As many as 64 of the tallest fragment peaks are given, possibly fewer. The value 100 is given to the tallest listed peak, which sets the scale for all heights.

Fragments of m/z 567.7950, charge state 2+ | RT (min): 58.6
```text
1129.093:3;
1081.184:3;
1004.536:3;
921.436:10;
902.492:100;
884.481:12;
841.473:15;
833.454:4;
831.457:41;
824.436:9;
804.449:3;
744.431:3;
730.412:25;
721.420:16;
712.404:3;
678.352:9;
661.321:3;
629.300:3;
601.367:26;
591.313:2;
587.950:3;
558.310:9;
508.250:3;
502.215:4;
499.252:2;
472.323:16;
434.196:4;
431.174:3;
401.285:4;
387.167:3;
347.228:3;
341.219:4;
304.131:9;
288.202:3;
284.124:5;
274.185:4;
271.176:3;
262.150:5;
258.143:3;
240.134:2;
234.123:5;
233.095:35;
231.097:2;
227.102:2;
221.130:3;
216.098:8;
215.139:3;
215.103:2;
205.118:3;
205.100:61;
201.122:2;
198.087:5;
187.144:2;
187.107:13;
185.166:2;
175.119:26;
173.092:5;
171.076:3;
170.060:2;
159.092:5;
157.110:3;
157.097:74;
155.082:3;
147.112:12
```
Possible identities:
1. TMATEEAIIR, probability 0.99
Formula: C47H83N13O17S; Monoisotopic mass: 1133.5751 Da; Precursor mass error: +0.3 ppm; Matched intensity: 57%; Bonds covered: 8 of 9; Precursor neutral mass: 1133.575 Da; Cleavage: one end was not made by the enzyme; Residues the ladder does not order: T1-M2
Annotation: {"y8": 902.492, "a2": 205.100, "y7": 831.457, "b2": 233.095, "y5": 601.367, "y1": 175.119, "y6": 730.412, "y4": 472.323, "y8-H2O": 884.481, "b3": 304.131, "int AT": 173.092, "y3": 401.285, "int AT-H2O": 155.082, "y2": 288.202, "y6-H2O": 712.404, "y1-H2O": 157.110, "y2-NH3": 271.176, "b4-H2O": 387.167, "int ATEE": 431.174, "int TE": 231.097}

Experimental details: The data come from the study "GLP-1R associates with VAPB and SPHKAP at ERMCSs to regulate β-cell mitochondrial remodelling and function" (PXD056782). The sample was sourced from Rattus norvegicus. Recorded for this sample: material: beta cell line (insulinoma cells); extract: anti-FLAG co-immunoprecipitate, on-bead tryptic digest. Cleavage enzyme: trypsin. Spectra were recorded on Q Exactive using HCD fragmentation.